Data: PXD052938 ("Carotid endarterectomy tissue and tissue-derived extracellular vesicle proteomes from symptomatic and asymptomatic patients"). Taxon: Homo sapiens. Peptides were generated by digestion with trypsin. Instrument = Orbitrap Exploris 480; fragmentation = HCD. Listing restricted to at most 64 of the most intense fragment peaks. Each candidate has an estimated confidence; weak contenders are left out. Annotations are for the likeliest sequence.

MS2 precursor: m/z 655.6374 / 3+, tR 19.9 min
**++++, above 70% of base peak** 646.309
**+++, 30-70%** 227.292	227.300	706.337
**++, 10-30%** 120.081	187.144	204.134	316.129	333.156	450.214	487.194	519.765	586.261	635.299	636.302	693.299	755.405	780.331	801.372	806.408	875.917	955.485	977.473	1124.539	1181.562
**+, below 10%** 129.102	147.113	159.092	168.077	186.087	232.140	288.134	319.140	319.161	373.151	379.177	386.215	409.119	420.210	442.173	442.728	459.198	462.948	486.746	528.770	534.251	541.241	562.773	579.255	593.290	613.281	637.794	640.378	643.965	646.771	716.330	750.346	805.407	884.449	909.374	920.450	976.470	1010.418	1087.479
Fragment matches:
- y_2, 232.140
- y_3, 379.177
- y_4-CH4SO, 386.215
- b_7 2+, 442.728
- y_4, 450.214
- b_9-H2O 2+, 519.765
- b_9 2+, 528.770
- y_5, 579.255
- b_10 2+, 593.290
- b_5, 640.378
- y_6, 693.299
- y_7-CH4SO, 716.330
- b_6, 755.405
- y_7, 780.331
- b_7, 884.449
- y_8, 909.374
- b_8, 955.485
- y_9, 1010.418
Matches: {"LQRELDEATESNEAM[Oxidation]GR": "99%"}
Calculated monoisotopic mass: 1963.8905 Da
Precursor mass error: -0.1 ppm
Intensity explained: 20%
Bonds covered: 11 of 16
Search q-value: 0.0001
From protein: Myosin-11 (MYH11, P35749)
Protein positions: 1903-1919
Observed mass: 1963.890 Da
Residues whose order the peaks leave open: L1-L5, G16-R17
Further peaks fit a co-eluting peptide: QGFGNVATNTDGK (2+), giving y_1 147.113, b_2 186.087, y_2 204.134, y_3 319.161, b_3 333.156, y_4 420.210, y_5 534.251, y_6 635.299, y_7 706.337, y_8 805.407, y_10 976.470